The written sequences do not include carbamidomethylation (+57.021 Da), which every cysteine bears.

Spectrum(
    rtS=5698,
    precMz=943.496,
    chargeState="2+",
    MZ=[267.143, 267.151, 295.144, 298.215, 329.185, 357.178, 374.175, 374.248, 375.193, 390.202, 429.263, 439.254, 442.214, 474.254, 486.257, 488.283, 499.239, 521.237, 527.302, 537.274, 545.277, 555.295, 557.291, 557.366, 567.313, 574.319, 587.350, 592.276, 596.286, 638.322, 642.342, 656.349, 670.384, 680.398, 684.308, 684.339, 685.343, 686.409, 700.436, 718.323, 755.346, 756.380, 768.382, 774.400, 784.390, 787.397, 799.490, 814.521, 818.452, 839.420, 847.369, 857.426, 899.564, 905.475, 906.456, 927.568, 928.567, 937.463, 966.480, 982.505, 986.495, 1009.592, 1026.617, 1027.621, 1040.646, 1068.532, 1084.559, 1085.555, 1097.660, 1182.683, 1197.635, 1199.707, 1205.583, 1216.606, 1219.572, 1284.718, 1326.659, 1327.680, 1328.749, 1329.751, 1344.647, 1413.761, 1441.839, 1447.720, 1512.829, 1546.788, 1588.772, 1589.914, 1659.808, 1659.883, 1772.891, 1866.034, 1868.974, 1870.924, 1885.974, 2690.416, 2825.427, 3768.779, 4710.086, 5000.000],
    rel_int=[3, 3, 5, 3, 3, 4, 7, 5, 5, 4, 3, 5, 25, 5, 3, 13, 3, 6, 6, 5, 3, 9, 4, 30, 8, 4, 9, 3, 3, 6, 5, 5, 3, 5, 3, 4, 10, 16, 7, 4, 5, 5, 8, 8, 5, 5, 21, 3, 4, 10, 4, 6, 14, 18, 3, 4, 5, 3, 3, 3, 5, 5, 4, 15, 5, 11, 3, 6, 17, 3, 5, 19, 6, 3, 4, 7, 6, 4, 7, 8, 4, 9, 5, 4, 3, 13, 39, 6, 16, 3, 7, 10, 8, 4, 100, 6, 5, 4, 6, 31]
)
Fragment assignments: y(7) = 905.475; y(8) +Y = 1068.532; y(10) +EF = 1344.647; y(12) +PF = 1588.772; y(13) +A = 1659.808; y(14) +I = 1772.891; b(3) +IIA = 298.215; b(7) = 818.452; precursor = 1885.974
Best hit: IIAPFEFYPELYLDR
Posterior probability: 90%
Mods: none | Elemental formula: C93H132N18O24 | Monoisotopic mass: 1884.9662 Da | Explained intensity: 25% | Backbone bonds with an ion: 6 of 14 | Measured neutral mass: 1884.977 Da | Residues the ladder does not order: P4-F5, E6-F7, P9-R15

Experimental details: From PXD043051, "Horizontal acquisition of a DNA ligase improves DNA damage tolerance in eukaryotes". This sample is of Adineta vaga origin. The sample: material: whole animal soluble protein extract. Digest: trypsin. Run on timsTOF Pro.